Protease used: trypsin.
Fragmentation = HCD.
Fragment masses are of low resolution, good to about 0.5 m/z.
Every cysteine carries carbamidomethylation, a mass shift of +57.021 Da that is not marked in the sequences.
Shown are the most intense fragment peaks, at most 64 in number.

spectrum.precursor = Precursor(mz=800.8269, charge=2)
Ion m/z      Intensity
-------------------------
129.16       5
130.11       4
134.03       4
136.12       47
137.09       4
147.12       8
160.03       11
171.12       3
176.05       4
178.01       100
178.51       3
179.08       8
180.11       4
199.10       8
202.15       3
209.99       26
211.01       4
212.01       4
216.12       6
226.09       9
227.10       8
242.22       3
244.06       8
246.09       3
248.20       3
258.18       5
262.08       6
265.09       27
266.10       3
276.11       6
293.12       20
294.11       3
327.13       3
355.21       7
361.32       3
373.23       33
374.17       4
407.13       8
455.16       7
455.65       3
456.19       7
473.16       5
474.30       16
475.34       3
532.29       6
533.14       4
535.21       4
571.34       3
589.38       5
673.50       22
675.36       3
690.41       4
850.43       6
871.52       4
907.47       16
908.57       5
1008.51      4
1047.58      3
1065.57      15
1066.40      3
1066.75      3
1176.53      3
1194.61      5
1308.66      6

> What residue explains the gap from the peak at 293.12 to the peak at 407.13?
That is a gap of 114.01, so it matches asparagine (N) (residue mass 114.04).

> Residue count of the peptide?
Length: 14 residues.

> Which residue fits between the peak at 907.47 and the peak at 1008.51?
The separation is 101.04, consistent with threonine (T) at residue mass 101.05.

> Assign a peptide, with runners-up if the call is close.
YENEGTGCTDTPEK
Probability: 99%

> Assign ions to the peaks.
| m/z | ion |
|---|---|
| 147.12 | y1 |
| 373.23 | y3 |
| 474.30 | y4 |
| 589.38 | y5 |
| 690.41 | y6 |
| 850.43 | y7 |
| 907.47 | y8 |
| 1008.51 | y9 |
| 1065.57 | y10 |
| 1194.61 | y11 |
| 293.12 | b2 |
| 407.13 | b3 |
| 129.16 | y1-H2O |
| 258.18 | y2-H2O |
| 355.21 | y3-H2O |
| 571.34 | y5-H2O |
| 1176.53 | y11-H2O |
| 265.09 | a2 |
| 374.17 | y3+i |
| 475.34 | y4+i |
| 908.57 | y8+i |
| 1066.40 | y10+i |

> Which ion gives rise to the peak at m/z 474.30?
m/z 474.30 is due to y4, that is, the last 4 residues (TPEK), charge 1+.

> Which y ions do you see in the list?
y1, y3, y4, y5, y6, y7, y8, y9, y10 and y11.